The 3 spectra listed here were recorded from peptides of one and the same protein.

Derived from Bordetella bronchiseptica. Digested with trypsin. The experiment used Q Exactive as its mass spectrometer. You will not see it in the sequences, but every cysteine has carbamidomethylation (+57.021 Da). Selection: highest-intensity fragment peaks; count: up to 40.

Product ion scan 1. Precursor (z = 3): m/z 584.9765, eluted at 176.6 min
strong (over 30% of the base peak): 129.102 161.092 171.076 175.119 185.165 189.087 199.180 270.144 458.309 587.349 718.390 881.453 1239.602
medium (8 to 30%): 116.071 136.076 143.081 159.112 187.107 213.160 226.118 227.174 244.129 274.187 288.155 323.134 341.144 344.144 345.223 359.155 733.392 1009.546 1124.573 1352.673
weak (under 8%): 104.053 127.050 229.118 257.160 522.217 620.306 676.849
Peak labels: {"175.119": "y1 +R", "274.187": "y2 +V", "345.223": "y3 +A", "458.309": "y4 +L", "587.349": "y5 +E", "718.390": "y6 +M", "881.453": "y7 +Y", "1009.546": "y8 +K", "1124.573": "y9 +D", "1239.602": "y10 +D", "620.306": "y10 2+", "1352.673": "y11 +I", "676.849": "y11 2+", "733.392": "y12 2+ +I", "189.087": "b2 +TS", "288.155": "b3 +V", "257.160": "y2-NH3", "171.076": "b2-H2O", "270.144": "b3-H2O", "161.092": "a2", "159.112": "internal-SV-CO", "185.165": "internal-VI-CO", "187.107": "internal-SV", "199.180": "internal-II-CO", "213.160": "internal-VI", "227.174": "internal-II", "229.118": "internal-ID", "244.129": "internal-DK", "344.144": "internal-IDD", "359.155": "internal-DDK", "522.217": "internal-DDKY", "104.053": "M immonium", "136.076": "Y immonium"}
Best candidate: TSVIIDDKYMELAVR
Confidence in the match: firm

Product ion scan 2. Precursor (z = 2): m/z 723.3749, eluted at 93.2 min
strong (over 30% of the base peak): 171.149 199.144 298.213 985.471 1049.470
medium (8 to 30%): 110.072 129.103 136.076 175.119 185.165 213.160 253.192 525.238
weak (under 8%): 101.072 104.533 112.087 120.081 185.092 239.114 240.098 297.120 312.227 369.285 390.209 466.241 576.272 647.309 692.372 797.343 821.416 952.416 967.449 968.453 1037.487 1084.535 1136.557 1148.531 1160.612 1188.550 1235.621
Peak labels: {"175.119": "y1 +R", "390.209": "y3 +TN", "576.272": "y5 +GE", "647.309": "y6 +A", "952.416": "y9 +SAM[+15.9949]", "1049.470": "y10 +P", "525.238": "y10 2+", "1148.531": "y11 +V", "199.144": "b2 +VV", "298.213": "b3 +V", "985.471": "y10-CH4SO", "1084.535": "y11-CH4SO", "171.149": "a2", "185.092": "internal-PS", "112.087": "R-NH3 immonium"}
Best candidate: VVVVPSAM[+15.9949]AGETNR
Confidence in the match: firm

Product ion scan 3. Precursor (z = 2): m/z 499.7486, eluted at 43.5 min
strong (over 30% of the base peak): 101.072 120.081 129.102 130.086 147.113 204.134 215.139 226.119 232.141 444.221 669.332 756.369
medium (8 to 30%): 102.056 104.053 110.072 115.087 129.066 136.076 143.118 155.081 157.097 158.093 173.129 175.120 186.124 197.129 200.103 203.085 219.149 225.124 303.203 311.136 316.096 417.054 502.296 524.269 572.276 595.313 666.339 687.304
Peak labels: {"175.120": "y1 +R", "232.141": "y2 +G", "444.221": "y4 +PD", "572.276": "y5 +Q", "669.332": "y6 +P", "756.369": "y7 +S", "158.093": "y1-NH3", "225.124": "b2-H2O", "102.056": "a1", "215.139": "a2", "101.072": "Q immonium"}
Best candidate: EISPQPDGR
Confidence in the match: firm

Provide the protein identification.
Aspartokinase (L490_1512, A0ABR4R9W2).

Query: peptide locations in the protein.
VVVVPSAMAGETNR (45-58), EISPQPDGR (65-73), TSVIIDDKYMELAVR (400-414).

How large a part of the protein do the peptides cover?
Out of 430 residues, 38; that is 9%.